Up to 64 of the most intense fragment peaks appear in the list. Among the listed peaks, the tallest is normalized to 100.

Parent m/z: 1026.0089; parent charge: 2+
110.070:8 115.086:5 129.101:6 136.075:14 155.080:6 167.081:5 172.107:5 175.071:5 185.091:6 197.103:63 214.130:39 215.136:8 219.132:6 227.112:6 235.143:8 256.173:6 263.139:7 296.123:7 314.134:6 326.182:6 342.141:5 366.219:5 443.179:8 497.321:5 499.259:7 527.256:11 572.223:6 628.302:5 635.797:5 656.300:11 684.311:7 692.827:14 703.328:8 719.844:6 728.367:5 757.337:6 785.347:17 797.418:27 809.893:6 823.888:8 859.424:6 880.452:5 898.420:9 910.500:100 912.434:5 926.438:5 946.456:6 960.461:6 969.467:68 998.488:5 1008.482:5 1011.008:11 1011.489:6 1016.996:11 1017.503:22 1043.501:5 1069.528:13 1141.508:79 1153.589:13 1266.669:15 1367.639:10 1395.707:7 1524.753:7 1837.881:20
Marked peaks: 910.500 is y(8)+, 1141.508 is b(10)+, 197.103 is b(2)-NH3+, 214.130 is b(2)+, 1017.503 is precursor-NH3++, 1837.881 is y(16)+, 785.347 is b(7)+, 1266.669 is y(11)+, 692.827 is b(12)++, 136.075 is imm(Y), 1153.589 is y(10)+, 1016.996 is precursor-H2O++, 656.300 is b(6)+, 527.256 is b(5)+, 1367.639 is b(12)-NH3+, 898.420 is b(8)+, 235.143 is internal VY-CO, 823.888 is b(14)++, 443.179 is internal PSEE, 296.123 is internal PSE-H2O, 1395.707 is y(12)+, 1524.753 is y(13)+, 684.311 is b(12)-NH3++, 263.139 is internal VY, 499.259 is a(5)+, 572.223 is internal PSEEE, 314.134 is internal PSE, 219.132 is y(2)+, 960.461 is b(17)++, 185.091 is internal PS, 628.302 is a(6)+, 1008.482 is b(9)-H2O+, 175.071 is internal SS, 167.081 is internal PS-H2O
Plausible peptides:
1) GRPSEEELQDSRVYVSSL: 99%
Modified residues: none | Elemental formula: C86H139N25O33 | Calculated monoisotopic mass: 2049.9967 Da | Mass error: +3.2 ppm | Explained intensity: 68% | Backbone bonds with an ion: 10 of 17 | Measured neutral mass: 2050.003 Da

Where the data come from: Conditions of this sample: run type: standard. Fragmentation used: HCD. The sample consists of synthetic peptides.